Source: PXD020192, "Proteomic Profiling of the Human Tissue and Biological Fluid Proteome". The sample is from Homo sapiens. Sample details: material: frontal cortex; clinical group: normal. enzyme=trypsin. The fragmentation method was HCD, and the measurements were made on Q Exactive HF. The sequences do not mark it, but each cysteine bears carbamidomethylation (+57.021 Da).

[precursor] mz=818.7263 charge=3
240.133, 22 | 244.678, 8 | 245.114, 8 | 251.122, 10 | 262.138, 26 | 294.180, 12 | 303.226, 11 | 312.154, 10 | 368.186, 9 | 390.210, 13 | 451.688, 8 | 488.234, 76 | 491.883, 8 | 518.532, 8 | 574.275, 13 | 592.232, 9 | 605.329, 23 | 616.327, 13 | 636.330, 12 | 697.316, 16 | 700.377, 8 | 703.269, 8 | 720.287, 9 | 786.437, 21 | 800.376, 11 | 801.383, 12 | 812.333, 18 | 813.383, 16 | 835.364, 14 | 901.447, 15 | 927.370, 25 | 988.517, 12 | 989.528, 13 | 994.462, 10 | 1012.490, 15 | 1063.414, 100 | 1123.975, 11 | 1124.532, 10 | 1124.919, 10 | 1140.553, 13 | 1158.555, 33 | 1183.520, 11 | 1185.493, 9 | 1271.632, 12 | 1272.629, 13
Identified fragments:
* 262.138 = y2+ +DK
* 488.234 = y4+ +PE
* 616.327 = y5+ +K
* 786.437 = y7+ +GI
* 901.447 = y8+ +D
* 1158.555 = y10+ +EQ
* 1271.632 = y11+ +I
* 636.330 = y11++
* 700.377 = y12++ +K
* 697.316 = b6+
* 812.333 = b7+ +D
* 927.370 = b8+ +D
* 1183.520 = b10+ +QK
* 245.114 = y2-NH3+
* 1012.490 = y9-NH3+
* 1140.553 = y10-H2O+
* 312.154 = a3+
* 1272.629 = y11+ iso1
Rank 1: (-17.03)-QVEKNDDDQKIEQDGIKPEDK (confidence 99%)
Modified residues: cyclisation to pyroglutamate on the N-terminus; Chemical formula: C102H164N28O42; Monoisotopic mass: 2453.1558 Da; Precursor error: +0.5 ppm; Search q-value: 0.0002; From protein: Neuromodulin (GAP43, P17677)